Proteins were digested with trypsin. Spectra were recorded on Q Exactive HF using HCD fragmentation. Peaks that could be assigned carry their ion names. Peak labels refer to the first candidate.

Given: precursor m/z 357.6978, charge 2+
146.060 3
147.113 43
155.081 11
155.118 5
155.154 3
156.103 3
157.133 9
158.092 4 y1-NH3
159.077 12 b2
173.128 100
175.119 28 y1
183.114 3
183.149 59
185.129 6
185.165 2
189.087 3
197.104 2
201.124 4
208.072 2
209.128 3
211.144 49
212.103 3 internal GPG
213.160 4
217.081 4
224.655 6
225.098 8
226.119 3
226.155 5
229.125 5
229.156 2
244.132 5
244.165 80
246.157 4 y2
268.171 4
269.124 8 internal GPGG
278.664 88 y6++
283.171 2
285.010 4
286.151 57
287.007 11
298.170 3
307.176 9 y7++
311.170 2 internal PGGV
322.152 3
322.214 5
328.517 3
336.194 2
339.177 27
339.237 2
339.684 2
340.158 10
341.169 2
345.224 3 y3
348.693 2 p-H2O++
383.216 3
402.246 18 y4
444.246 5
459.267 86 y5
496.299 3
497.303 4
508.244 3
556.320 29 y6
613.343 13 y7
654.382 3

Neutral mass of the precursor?
The value is 713.381 Da, the product of (m/z − 1.00728) and 2.

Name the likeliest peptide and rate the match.
#1 TGPGGVAR (0.99)

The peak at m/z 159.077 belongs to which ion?
Peak at m/z 159.077, assigned b2: the first 2 residues (TG), charge 1+.